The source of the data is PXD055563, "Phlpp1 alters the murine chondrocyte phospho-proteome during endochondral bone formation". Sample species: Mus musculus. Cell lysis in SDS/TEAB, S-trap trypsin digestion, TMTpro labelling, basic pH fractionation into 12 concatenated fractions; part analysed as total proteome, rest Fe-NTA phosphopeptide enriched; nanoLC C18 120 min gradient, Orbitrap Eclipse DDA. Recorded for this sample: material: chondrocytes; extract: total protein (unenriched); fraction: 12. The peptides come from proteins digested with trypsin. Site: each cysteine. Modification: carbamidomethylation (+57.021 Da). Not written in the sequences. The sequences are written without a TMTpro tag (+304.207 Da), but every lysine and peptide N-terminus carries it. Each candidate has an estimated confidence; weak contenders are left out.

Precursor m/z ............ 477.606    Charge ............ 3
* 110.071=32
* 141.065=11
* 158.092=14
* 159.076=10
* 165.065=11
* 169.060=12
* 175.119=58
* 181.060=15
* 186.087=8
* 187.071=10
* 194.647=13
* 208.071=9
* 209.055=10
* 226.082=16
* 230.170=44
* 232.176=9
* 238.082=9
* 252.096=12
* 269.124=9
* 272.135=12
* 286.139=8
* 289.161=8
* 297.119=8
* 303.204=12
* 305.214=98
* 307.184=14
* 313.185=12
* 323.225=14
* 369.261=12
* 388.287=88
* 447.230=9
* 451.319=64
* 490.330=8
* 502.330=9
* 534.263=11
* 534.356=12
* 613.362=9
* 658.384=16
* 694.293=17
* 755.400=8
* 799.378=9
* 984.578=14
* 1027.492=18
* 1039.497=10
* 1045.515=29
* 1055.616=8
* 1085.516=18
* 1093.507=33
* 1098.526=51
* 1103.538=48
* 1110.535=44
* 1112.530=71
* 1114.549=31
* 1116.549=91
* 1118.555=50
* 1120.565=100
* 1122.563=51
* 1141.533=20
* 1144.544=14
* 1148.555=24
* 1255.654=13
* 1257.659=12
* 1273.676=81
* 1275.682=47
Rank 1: KCSASNR, probability 90%
Elemental formula: C46[13C]14H105N15[15N]4O18S
Share of listed intensity explained: 16%
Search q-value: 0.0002
Stretches of unproven order: none
Peaks accounted for: 175.119 y1 +R; 289.161 y2 +N; 447.230 y4 +AS; 534.263 y5 +S; 694.293 y6 +C; 369.261 b1(2+) +K; 984.578 b3 +CS; 1055.616 b4 +A; 158.092 y1-NH3; 272.135 y2-NH3; 305.214 cleaved tag